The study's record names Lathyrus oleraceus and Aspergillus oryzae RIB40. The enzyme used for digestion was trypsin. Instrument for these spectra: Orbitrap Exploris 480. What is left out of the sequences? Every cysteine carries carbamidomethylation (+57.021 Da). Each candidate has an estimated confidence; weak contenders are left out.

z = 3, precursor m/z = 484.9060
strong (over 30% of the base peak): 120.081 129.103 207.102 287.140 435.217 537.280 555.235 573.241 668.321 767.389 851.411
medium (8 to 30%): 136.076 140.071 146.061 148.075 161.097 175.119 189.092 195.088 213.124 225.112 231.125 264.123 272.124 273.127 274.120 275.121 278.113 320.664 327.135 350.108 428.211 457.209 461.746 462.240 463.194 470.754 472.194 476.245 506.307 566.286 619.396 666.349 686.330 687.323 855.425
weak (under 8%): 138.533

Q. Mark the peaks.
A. [(175.12, "y1+"), (537.28, "y5+"), (668.32, "y6+"), (767.39, "y7+"), (195.09, "b2+"), (472.19, "b4+"), (573.24, "b5+"), (686.33, "b6+"), (555.24, "b5-H2O+"), (278.11, "YN internal"), (120.08, "imm. F"), (136.08, "imm. Y")]

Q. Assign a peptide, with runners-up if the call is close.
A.
- HGYNTIVMGASFR (0.99)

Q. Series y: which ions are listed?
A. y1, y5, y6 and y7.